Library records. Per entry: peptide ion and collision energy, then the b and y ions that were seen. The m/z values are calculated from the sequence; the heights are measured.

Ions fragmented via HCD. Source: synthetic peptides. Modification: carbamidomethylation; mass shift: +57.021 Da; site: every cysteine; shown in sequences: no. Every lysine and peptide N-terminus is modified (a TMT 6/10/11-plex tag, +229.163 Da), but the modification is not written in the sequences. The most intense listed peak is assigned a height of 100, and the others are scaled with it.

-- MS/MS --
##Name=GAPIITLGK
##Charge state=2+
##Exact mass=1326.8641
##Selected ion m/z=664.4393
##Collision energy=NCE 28
m/z: 287.192; Int: 16 [b1]
m/z: 358.229; Int: 100 [b2]
m/z: 376.276; Int: 9 [y1]
m/z: 433.297; Int: 29 [y2]
m/z: 455.282; Int: 4 [b3]
m/z: 485.829; Int: 4 [y7^2]
m/z: 521.347; Int: 1 [y8^2]
m/z: 546.381; Int: 15 [y3]
m/z: 568.366; Int: 18 [b4]
m/z: 647.429; Int: 38 [y4]
m/z: 681.450; Int: 23 [b5]
m/z: 760.513; Int: 16 [y5]
m/z: 782.497; Int: 10 [b6]
m/z: 873.597; Int: 2 [y6]
m/z: 895.581; Int: 7 [b7]
m/z: 952.603; Int: 3 [b8]
m/z: 970.650; Int: 48 [y7]
m/z: 1041.687; Int: 3 [y8]

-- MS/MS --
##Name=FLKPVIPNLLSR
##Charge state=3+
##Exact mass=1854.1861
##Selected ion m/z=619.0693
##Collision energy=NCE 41
m/z: 175.119; Int: 44 [y1]
m/z: 262.151; Int: 9 [y2]
m/z: 350.211; Int: 3 [y6^2]
m/z: 375.235; Int: 6 [y3]
m/z: 377.239; Int: 46 [b1]
m/z: 424.294; Int: 57 [b3^2]
m/z: 472.820; Int: 8 [b4^2]
m/z: 488.319; Int: 18 [y4]
m/z: 490.323; Int: 31 [b2]
m/z: 522.354; Int: 87 [b5^2]
m/z: 578.897; Int: 83 [b6^2]
m/z: 602.362; Int: 6 [y5]
m/z: 627.423; Int: 2 [b7^2]
m/z: 683.443; Int: 15 [y10^2]
m/z: 684.444; Int: 51 [b8^2]
m/z: 699.415; Int: 65 [y6]
m/z: 739.985; Int: 16 [y11^2]
m/z: 740.986; Int: 11 [b9^2]
m/z: 797.528; Int: 2 [b10^2]
m/z: 812.499; Int: 15 [y7]
m/z: 841.044; Int: 8 [b11^2]
m/z: 847.581; Int: 10 [b3]
m/z: 911.567; Int: 7 [y8]
m/z: 1008.620; Int: 100 [y9]
m/z: 1043.702; Int: 7 [b5]
m/z: 1156.786; Int: 7 [b6]
m/z: 1365.878; Int: 2 [y10]

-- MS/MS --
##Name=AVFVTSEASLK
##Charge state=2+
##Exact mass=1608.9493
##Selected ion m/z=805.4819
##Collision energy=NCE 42
m/z: 301.207; Int: 100 [b1]
m/z: 376.276; Int: 38 [y1]
m/z: 400.276; Int: 70 [b2]
m/z: 489.360; Int: 14 [y2]
m/z: 547.344; Int: 59 [b3]
m/z: 576.392; Int: 15 [y3]
m/z: 646.413; Int: 23 [b4]
m/z: 647.429; Int: 17 [y4]
m/z: 747.460; Int: 10 [b5]
m/z: 776.472; Int: 4 [y5]
m/z: 834.492; Int: 4 [b6]
m/z: 863.504; Int: 8 [y6]
m/z: 963.535; Int: 7 [b7]
m/z: 964.551; Int: 12 [y7]
m/z: 1034.572; Int: 5 [b8]
m/z: 1063.620; Int: 4 [y8]
m/z: 1121.604; Int: 3 [b9]
m/z: 1210.688; Int: 4 [y9]
m/z: 1309.756; Int: 1 [y10]

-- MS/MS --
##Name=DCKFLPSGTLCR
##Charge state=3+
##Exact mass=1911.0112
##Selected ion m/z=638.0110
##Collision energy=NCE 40
m/z: 175.119; Int: 48 [y1]
m/z: 335.150; Int: 6 [y2]
m/z: 345.197; Int: 32 [b1]
m/z: 395.697; Int: 2 [y7^2]
m/z: 431.746; Int: 29 [b3^2]
m/z: 448.234; Int: 6 [y3]
m/z: 505.281; Int: 59 [b4^2]
m/z: 549.281; Int: 3 [y4]
m/z: 561.823; Int: 61 [b5^2]
m/z: 610.349; Int: 2 [b6^2]
m/z: 653.865; Int: 9 [b7^2]
m/z: 682.376; Int: 22 [b8^2]
m/z: 693.335; Int: 18 [y6]
m/z: 732.900; Int: 16 [b9^2]
m/z: 784.418; Int: 18 [y11^2]
m/z: 789.442; Int: 4 [b10^2]
m/z: 790.388; Int: 100 [y7]
m/z: 862.486; Int: 5 [b3]
m/z: 869.457; Int: 7 [b11^2]
m/z: 903.472; Int: 20 [y8]
m/z: 1009.554; Int: 8 [b4]
m/z: 1050.540; Int: 19 [y9]
m/z: 1122.638; Int: 8 [b5]